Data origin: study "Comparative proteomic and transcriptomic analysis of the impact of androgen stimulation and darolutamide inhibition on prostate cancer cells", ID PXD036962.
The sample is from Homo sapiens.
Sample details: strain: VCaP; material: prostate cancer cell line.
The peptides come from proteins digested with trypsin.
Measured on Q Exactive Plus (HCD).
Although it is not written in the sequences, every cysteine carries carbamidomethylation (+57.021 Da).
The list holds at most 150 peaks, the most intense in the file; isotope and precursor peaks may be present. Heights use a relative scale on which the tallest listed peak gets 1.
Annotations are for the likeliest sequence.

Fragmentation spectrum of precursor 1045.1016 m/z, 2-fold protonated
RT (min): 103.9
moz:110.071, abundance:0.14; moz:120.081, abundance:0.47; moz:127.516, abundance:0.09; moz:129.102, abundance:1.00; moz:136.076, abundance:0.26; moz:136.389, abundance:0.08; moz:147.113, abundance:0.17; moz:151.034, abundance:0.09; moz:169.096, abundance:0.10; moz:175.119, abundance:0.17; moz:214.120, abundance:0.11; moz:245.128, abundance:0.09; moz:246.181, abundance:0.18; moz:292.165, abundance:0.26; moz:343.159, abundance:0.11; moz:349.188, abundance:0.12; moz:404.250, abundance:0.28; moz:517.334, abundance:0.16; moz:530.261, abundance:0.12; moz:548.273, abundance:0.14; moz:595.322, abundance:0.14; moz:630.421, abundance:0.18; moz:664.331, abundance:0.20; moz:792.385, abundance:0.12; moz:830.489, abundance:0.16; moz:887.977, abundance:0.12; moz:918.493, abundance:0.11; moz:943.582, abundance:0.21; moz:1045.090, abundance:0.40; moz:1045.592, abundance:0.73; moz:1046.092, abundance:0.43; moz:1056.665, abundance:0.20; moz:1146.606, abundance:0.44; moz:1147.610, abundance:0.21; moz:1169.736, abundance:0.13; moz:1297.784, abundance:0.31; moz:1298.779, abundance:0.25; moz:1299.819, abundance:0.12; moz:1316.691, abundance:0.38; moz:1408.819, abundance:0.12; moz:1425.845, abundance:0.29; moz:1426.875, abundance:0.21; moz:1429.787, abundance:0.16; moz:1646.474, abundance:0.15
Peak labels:
mz,ion
129.102,y1-H2O
136.076,Y immonium
147.113,y1
246.181,y2
292.165,b2
349.188,b3
404.250,y4
517.334,y5
630.421,y6
664.331,b6
792.385,b7
830.489,y8
943.582,y9
1045.090,p++
1045.592,p++ iso1
1046.092,p++ iso2
1056.665,y10
1146.606,b11
1147.610,b11 iso1
1169.736,y11
1297.784,y13
1298.779,y13 iso1
1408.819,y14-NH3
1425.845,y14
Candidate sequences:
1. YKGESVQGALILAELLSAVK [99%]
Modifications: none
Elemental formula: C95H161N23O29
Monoisotopic mass: 2088.1831 Da
Explained intensity: 69%
Backbone bonds with an ion: 13 of 19
Taxon: Homo sapiens
Observed mass: 2088.189 Da
Residues the ladder does not order: Y1-K2, E4-V6, G8-A9, A13-E14, S17-A18